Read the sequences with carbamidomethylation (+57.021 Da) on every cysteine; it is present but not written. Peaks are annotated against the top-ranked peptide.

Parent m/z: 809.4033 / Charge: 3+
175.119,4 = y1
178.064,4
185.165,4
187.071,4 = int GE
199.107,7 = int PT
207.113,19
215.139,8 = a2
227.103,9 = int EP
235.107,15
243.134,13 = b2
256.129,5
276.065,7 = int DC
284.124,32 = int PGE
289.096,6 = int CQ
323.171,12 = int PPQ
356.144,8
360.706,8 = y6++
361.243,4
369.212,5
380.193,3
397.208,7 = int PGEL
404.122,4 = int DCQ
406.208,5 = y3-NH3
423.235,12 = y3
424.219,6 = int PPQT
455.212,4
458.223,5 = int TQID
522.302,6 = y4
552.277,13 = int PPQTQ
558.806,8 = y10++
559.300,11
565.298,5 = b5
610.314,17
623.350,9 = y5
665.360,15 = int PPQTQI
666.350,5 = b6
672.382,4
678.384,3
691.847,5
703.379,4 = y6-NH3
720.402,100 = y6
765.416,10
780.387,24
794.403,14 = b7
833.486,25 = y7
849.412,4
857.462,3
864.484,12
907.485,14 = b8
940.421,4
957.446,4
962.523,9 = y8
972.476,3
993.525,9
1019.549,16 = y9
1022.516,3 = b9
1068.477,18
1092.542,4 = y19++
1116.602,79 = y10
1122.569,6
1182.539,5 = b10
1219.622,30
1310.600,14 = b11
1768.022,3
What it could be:
* LEPPQTQIDCQPGELPTVFTR	0.99
Modifications: only the fixed ones
Precursor error: -2.8 ppm
Share of listed intensity explained: 67%
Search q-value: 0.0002
From protein: Cystatin kininogen-type domain-containing protein (kng1, A0A671TP38)

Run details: Sample source (organism): Sparus aurata. Recorded for this sample: material: skin mucus; treatment: hypoxia. The enzyme used for digestion was trypsin. These spectra were measured on Q Exactive.